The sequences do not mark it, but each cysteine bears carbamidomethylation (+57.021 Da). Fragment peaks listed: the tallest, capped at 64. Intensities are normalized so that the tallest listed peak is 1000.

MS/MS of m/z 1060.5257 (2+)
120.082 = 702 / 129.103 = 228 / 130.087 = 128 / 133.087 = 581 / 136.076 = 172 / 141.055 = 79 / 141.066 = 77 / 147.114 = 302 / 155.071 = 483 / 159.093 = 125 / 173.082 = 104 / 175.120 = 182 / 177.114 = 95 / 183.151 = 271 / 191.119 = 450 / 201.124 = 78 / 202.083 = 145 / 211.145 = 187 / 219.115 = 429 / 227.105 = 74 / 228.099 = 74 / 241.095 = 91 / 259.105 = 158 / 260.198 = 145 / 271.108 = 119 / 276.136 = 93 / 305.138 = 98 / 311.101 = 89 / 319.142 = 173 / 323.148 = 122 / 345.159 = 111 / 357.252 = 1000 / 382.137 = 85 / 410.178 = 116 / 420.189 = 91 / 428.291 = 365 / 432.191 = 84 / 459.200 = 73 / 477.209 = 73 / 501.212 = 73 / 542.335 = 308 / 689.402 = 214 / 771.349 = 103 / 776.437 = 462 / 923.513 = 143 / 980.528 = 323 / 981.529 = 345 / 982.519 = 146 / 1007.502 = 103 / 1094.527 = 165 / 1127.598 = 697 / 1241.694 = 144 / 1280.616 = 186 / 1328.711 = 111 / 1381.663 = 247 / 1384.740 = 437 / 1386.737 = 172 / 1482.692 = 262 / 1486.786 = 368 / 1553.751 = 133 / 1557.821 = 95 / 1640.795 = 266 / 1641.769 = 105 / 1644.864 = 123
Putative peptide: AFGNSSATGSLFGFSFNAPLK
Confidence: 99%
Modifications: none | Monoisotopic mass: 2119.0375 Da | Mass error: -0.3 ppm | Matched intensity: 59% | Bond coverage: 14 of 20 | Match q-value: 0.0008 | Cleavage: one end was not made by the enzyme
Ion assignments:
120.082 = 702 (imm(F)) / 129.103 = 228 (y1-H2O) / 130.087 = 128 (y1-NH3) / 133.087 = 581 (?) / 136.076 = 172 (?) / 141.055 = 79 (?) / 141.066 = 77 (?) / 147.114 = 302 (y1) / 155.071 = 483 (?) / 159.093 = 125 (?) / 173.082 = 104 (?) / 175.120 = 182 (?) / 177.114 = 95 (?) / 183.151 = 271 (internal PL-CO) / 191.119 = 450 (a2) / 201.124 = 78 (internal SL) / 202.083 = 145 (internal NS) / 211.145 = 187 (internal PL) / 219.115 = 429 (b2) / 227.105 = 74 (?) / 228.099 = 74 (?) / 241.095 = 91 (internal GNS-H2O) / 259.105 = 158 (internal GNS) / 260.198 = 145 (y2) / 271.108 = 119 (?) / 276.136 = 93 (b3) / 305.138 = 98 (?) / 311.101 = 89 (?) / 319.142 = 173 (internal FGN) / 323.148 = 122 (?) / 345.159 = 111 (?) / 357.252 = 1000 (y3) / 382.137 = 85 (?) / 410.178 = 116 (?) / 420.189 = 91 (internal SFNA) / 428.291 = 365 (y4) / 432.191 = 84 (?) / 459.200 = 73 (b5-H2O) / 477.209 = 73 (b5) / 501.212 = 73 (?) / 542.335 = 308 (y5) / 689.402 = 214 (y6) / 771.349 = 103 (?) / 776.437 = 462 (y7) / 923.513 = 143 (y8) / 980.528 = 323 (y9) / 981.529 = 345 (y9 M+1) / 982.519 = 146 (?) / 1007.502 = 103 (?) / 1094.527 = 165 (?) / 1127.598 = 697 (y10) / 1241.694 = 144 (?) / 1280.616 = 186 (?) / 1328.711 = 111 (?) / 1381.663 = 247 (?) / 1384.740 = 437 (y13) / 1386.737 = 172 (?) / 1482.692 = 262 (?) / 1486.786 = 368 (?) / 1553.751 = 133 (?) / 1557.821 = 95 (?) / 1640.795 = 266 (?) / 1641.769 = 105 (?) / 1644.864 = 123 (?)

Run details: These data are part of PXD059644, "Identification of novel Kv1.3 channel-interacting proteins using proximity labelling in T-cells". Sampled organism(s): Homo sapiens. Experimental condition: strain: Jurkat clone E6-1; material: cells; medium: RPMI-1640 with 10% FBS. Cleaved with trypsin. Spectrometer: Q Exactive. Multiply charged fragments may be listed at their singly charged m/z, since the data were charge-deconvoluted.